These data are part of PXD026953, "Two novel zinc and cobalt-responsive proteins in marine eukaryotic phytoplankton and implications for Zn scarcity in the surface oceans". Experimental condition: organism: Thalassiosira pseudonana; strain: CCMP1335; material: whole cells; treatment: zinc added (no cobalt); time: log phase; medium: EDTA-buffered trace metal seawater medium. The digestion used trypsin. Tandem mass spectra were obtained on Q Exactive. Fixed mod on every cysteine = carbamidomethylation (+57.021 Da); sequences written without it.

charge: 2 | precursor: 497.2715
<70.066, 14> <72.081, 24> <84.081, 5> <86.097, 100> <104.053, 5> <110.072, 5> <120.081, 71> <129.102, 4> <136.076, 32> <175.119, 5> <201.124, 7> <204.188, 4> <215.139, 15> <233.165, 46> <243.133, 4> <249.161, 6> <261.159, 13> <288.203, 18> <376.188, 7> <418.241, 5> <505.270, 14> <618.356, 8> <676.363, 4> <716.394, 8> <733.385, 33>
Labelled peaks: y(1) +R = 175.119, y(4) +VGS = 418.241, y(5) +S = 505.270, y(6) +L = 618.356, y(7) +D = 733.385, b(2) +FL = 261.159, b(3) +D = 376.188, a(2) = 233.165, internal-LS = 201.124, immonium V = 72.081, immonium L/I = 86.097, immonium F = 120.081
Likeliest peptide: FLDLSVGSR [99%]
Theoretical neutral mass: 992.5291 Da; Precursor error: -0.7 ppm; Explained intensity: 73%; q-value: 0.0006; From protein: Synthase of ATP synthase (THAPSDRAFT_29359, B8C8L2); Protein positions: 192-200; Precursor neutral mass: 992.528 Da